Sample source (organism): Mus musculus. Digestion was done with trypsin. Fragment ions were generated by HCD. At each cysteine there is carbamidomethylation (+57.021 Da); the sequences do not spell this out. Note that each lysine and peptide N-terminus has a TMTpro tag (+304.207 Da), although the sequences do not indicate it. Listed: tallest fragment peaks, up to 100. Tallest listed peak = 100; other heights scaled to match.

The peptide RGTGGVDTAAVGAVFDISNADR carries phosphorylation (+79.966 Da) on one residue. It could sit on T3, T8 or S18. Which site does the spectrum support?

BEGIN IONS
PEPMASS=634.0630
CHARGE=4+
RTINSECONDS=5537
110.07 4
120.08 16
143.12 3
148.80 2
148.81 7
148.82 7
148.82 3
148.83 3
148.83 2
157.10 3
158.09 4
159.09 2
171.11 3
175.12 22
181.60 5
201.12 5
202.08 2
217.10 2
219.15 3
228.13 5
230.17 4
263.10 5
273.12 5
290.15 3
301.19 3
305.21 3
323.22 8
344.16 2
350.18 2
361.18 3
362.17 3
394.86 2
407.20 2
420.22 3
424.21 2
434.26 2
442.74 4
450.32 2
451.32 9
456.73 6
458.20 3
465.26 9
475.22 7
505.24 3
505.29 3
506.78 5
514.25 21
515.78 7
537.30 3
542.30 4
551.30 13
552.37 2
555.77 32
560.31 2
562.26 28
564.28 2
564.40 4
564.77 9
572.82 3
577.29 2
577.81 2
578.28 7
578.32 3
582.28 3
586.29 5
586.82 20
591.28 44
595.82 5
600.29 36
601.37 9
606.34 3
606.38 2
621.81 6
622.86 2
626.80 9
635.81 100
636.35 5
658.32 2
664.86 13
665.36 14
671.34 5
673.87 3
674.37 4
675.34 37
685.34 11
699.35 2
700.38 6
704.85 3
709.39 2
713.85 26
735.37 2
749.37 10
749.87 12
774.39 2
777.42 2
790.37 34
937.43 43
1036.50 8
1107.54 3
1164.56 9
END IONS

There is a fit between b3(2+) at 350.18, b6(2+) at 456.73 and b7(2+) at 514.25 and T3, and none between b3(2+) at 350.18, b6(2+) at 456.73 and b7(2+) at 514.25 and T8. On the basis of b10(2+) at 635.81, y6 at 675.34 and y8 at 937.43, the site that fits is T3, not S18. The location is T3: RGT[Phospho]GGVDTAAVGAVFDISNADR.

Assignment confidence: 99%
Identified fragments: 120.08 = F immonium, 143.12 = int. AV-28, 157.10 = int. GV, 158.09 = y1-17, 171.11 = int. AV, 175.12 = y1, 201.12 = int. IS, 202.08 = int. SN, 228.13 = int. AVG, 263.10 = int. FD, 273.12 = y2-17, 290.15 = y2, 301.19 = b3-98(2+), 305.21 = tag ion, 344.16 = y3-17, 350.18 = b3(2+), 361.18 = y3, 362.17 = int. VFD, 407.20 = b5(2+), 456.73 = b6(2+), 458.20 = y4-17, 465.26 = b7-98(2+), 475.22 = y4, 505.24 = b7-18(2+), 514.25 = b7(2+), 515.78 = b8-98(2+), 551.30 = b9-98(2+), 555.77 = b8-18(2+), 562.26 = y5, 564.77 = b8(2+), 586.82 = b10-98(2+), 591.28 = b9-18(2+), 600.29 = b9(2+), 601.37 = b3-98, 626.80 = b10-18(2+), 635.81 = b10(2+), 636.35 = b11-98(2+), 658.32 = y6-17, 664.86 = b12-98(2+), 665.36 = b12-98(2+) isotope, 675.34 = y6, 685.34 = b11(2+), 699.35 = b3, 700.38 = b13-98(2+), 704.85 = b12-18(2+), 713.85 = b12(2+), 749.37 = b13(2+), 749.87 = b13(2+) isotope, 790.37 = y7, 937.43 = y8, 1036.50 = y9, 1107.54 = y10, 1164.56 = y11